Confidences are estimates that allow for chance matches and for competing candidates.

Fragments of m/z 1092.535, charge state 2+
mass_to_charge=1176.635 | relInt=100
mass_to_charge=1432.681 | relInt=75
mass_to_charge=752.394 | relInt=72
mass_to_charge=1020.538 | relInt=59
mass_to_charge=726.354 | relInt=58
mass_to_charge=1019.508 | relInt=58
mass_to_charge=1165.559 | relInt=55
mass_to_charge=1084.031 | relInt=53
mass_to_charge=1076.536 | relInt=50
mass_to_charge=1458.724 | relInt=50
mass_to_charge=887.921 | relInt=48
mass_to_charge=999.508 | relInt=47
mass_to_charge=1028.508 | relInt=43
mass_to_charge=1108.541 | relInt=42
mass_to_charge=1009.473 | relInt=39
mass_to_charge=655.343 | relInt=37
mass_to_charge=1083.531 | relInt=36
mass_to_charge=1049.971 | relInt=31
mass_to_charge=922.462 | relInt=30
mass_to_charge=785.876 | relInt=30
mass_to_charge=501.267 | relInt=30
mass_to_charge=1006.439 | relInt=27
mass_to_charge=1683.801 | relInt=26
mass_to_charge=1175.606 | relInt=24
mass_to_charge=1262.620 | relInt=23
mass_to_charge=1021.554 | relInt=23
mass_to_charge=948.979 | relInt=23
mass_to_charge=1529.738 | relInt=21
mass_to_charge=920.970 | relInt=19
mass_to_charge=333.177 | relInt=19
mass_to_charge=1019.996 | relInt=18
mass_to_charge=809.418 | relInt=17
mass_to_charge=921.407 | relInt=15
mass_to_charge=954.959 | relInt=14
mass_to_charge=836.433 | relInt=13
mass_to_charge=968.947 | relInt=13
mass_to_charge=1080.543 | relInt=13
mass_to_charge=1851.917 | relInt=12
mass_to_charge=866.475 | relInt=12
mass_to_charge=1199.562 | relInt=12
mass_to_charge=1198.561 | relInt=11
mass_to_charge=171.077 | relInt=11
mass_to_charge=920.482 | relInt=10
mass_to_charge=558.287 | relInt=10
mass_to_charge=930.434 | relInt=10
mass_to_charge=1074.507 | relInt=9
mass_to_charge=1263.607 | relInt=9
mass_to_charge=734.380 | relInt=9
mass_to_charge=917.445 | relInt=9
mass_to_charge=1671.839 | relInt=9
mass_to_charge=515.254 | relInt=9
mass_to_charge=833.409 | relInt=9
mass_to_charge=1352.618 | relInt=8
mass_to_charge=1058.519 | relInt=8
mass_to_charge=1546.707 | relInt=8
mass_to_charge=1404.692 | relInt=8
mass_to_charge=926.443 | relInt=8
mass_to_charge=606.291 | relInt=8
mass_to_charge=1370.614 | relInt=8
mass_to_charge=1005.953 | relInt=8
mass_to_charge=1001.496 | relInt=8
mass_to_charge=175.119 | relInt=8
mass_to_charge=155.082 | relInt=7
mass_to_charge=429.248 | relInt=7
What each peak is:
  155.082 internal-GP
  171.077 internal-P[Oxidation]G
  333.177 y3
  501.267 y5
  558.287 y6
  655.343 y7
  726.354 b8
  734.380 y8-H2O
  752.394 y8
  809.418 y9
  833.409 b19-H2O++
  836.433 y18++
  917.445 b21-H2O++
  920.482 y20++
  922.462 y10
  926.443 b21++
  948.979 y21++
  954.959 b22++
  999.508 y22++
  1001.496 y11-H2O
  1009.473 b11
  1019.508 y11
  1058.519 y12-H2O
  1076.536 y12
  1080.543 a12
  1083.531 p-H2O++
  1084.031 p-NH3++
  1108.541 b12
  1165.559 b13
  1175.606 y13
  1262.620 b14
  1404.692 a16
  1432.681 b16
  1458.724 y16
  1529.738 b17
  1671.839 y18
  1683.801 b19
  1851.917 b21
What it could be:
1. GETGPAGRPGEVGPP[Oxidation]GPPGPAGEK [0.90]
PTMs: oxidation on P15 | Monoisotopic mass: 2183.0607 Da | Intensity explained: 65% | Cleavages seen: 16 of 23 | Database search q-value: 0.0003 | Protein: Collagen alpha-1(I) chain (COL1A1, P02452) | Location: 911-934 | Organism: Homo sapiens | Order not fixed by the main ion series: G1-E2, P5-A6, G7-R8, P9-E11, P20-A21, E23-K24

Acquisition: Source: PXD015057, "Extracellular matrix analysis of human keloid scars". Sample from Homo sapiens. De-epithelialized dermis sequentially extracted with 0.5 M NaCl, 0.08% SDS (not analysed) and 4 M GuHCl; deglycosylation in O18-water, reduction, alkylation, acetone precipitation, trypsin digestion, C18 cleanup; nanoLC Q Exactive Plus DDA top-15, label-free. Recorded for this sample: material: dermis (de-epithelialized skin); extract: 4 M guanidine hydrochloride (integral ECM fraction). The digesting enzyme was trypsin.